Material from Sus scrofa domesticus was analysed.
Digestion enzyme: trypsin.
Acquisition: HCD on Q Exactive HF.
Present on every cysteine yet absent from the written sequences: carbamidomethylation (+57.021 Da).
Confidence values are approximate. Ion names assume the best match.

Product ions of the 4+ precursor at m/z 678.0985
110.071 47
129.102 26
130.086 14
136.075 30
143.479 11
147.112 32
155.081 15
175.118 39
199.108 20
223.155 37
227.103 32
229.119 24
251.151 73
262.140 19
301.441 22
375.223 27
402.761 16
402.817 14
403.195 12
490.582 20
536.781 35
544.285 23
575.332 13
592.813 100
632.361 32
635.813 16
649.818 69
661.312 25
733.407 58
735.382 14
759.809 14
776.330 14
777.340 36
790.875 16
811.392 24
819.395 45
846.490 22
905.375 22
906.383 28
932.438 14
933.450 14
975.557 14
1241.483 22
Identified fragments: 147.112 (y1), 262.140 (y2), 375.223 (y3), 575.332 (y5), 632.361 (y6), 733.407 (y7), 846.490 (y8), 251.151 (b2), 649.818 (b11(2+)), 790.875 (b14(2+)), 819.395 (b15(2+)), 932.438 (b17(2+)), 129.102 (y1-H2O), 130.086 (y1-NH3), 223.155 (a2), 155.081 (PG internal), 199.108 (PE-CO internal), 227.103 (PE internal), 229.119 (LD internal), 110.071 (imm(H))
Potential peptides:
1. HLGLCKPEHPEPGQGPELTGSLLDK: 0.99
PTMs: only the fixed ones | Chemical formula: C118H189N33O38S | Matched intensity: 53% | Bond coverage: 11 of 24 | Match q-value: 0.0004 | Stretches of unproven order: H1-L2, G3-E11, P12-Q14, P16-E17, S21-L22